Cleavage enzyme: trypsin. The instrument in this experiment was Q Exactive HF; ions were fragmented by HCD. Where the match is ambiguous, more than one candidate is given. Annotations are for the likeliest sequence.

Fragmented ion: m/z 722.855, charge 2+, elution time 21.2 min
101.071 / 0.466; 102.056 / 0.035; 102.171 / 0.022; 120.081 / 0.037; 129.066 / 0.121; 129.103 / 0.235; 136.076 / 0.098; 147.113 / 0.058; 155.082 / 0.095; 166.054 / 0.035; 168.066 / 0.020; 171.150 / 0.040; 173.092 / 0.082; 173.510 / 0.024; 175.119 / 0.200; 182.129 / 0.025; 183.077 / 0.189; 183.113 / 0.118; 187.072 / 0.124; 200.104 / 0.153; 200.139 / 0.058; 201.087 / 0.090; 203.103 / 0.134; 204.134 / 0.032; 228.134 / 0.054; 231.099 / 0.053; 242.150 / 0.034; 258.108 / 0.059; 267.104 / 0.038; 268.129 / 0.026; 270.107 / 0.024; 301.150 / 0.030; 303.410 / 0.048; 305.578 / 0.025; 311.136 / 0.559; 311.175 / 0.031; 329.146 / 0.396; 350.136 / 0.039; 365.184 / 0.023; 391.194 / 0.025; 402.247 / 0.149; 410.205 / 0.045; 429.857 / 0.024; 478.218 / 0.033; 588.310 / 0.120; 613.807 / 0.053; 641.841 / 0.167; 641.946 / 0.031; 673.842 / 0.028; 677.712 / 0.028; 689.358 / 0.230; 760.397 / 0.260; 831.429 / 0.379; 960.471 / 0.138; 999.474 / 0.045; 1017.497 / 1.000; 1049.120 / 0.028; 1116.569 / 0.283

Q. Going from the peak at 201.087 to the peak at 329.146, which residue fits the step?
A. Taking the difference yields 128.059, in agreement with glutamine (Q), residue mass 128.059.

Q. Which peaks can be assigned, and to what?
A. 101.071 = imm Q, 102.056 = a1, 173.092 = a2, 175.119 = y1, 183.077 = b2-H2O, 187.072 = internal GE, 200.104 = internal AQ, 200.139 = internal QV-CO, 201.087 = b2, 228.134 = internal QV, 258.108 = internal GEA, 301.150 = a3, 311.136 = b3-H2O, 329.146 = b3, 402.247 = y4, 410.205 = b4-H2O, 588.310 = y6, 613.807 = y13-H2O 2+, 689.358 = y7, 760.397 = y8, 831.429 = y9, 960.471 = y10, 1017.497 = y11, 1116.569 = y12

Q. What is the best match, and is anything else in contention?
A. EAQVGEAATGEGGLR, confident

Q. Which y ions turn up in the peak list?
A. y1, y4, y6, y7, y8, y9, y10, y11 and y12.

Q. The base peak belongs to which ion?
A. It is y11 at m/z 1017.497: the last 11 residues (GEAATGEGGLR), charge 1+.